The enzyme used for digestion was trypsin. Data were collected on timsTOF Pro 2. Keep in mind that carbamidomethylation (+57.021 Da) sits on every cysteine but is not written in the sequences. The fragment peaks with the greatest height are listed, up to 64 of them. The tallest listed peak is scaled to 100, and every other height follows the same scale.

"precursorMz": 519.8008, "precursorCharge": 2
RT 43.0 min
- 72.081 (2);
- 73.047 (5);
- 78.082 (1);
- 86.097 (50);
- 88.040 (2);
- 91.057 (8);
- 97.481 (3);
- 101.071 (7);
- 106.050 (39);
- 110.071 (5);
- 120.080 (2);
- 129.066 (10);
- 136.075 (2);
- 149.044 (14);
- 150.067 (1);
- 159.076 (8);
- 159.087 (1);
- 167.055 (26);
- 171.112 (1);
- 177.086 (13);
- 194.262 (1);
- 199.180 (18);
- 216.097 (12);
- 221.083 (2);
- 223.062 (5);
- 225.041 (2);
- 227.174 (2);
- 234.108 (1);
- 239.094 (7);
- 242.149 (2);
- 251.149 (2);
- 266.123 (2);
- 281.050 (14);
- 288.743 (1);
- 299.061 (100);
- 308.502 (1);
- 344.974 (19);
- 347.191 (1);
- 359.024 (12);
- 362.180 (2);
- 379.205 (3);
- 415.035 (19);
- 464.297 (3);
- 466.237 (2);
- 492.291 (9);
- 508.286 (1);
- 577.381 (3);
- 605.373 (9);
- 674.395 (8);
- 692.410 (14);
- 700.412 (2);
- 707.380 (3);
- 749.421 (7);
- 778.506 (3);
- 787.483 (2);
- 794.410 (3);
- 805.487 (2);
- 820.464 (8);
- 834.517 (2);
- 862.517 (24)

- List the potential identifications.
  LIQHLSLGAS
Confidence: 0.99
Also possible: none

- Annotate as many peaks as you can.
  86.097 [imm. L/I] | 88.040 [y1-H2O] | 101.071 [imm. Q] | 106.050 [y1] | 110.071 [imm. H] | 129.066 [GA internal] | 159.076 [y2-H2O] | 171.112 [LG internal] | 177.086 [y2] | 199.180 [a2] | 216.097 [y3-H2O] | 227.174 [b2] | 234.108 [y3] | 242.149 [IQ internal] | 251.149 [HL internal] | 266.123 [QH internal] | 347.191 [y4] | 379.205 [IQH internal] | 464.297 [a4] | 466.237 [QHLS internal] | 492.291 [b4] | 577.381 [a5] | 605.373 [b5] | 674.395 [b6-H2O] | 692.410 [b6] | 787.483 [b7-H2O] | 794.410 [y8-H2O] | 805.487 [b7] | 834.517 [a8] | 862.517 [b8]

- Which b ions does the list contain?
  b2, b4, b5, b6, b7 and b8.

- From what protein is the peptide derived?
  Trichocyst matrix protein (GSPATT00008351001, A0CM55), residues 213 to 222; the same sequence is also encoded elsewhere (other genes: 11).

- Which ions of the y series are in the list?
  y1, y2, y3 and y4.